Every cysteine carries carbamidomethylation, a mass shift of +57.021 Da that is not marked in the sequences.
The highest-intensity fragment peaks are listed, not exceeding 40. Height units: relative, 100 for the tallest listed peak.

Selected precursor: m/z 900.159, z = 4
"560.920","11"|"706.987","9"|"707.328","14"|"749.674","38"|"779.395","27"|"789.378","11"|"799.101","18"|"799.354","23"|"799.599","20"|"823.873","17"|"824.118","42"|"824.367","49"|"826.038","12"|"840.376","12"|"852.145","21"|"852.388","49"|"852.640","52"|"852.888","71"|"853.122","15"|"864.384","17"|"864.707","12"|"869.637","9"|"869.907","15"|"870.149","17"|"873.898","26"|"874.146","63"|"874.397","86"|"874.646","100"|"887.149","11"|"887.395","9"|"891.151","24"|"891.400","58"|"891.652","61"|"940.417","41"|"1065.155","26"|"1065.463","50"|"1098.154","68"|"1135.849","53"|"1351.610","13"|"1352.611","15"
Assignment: HGGYQPSDEHKTDLNPDNLQGGDDLDPNYVLSS - 0.65
Peak identities:
706.987,b19^3+
707.328,b19^3+ M+1
749.674,b20^3+
779.395,y7
826.038,b23^3+
840.376,b15^2+
864.384,b24^3+
940.417,b26^3+
1098.154,b30^3+
1135.849,b31^3+
1351.610,y13
1352.611,b25^2+

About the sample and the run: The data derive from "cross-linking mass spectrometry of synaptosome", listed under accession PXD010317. Sample origin: Mus musculus. Experimental condition: run type: fraction series; strain: C57BL/6; material: cerebellum; extract: synaptosome fraction; treatment: DSSO cross-linking; fraction: SCX fraction 19. Proteins were subjected to digestion with trypsin. Measured on LTQ Orbitrap Elite (CID).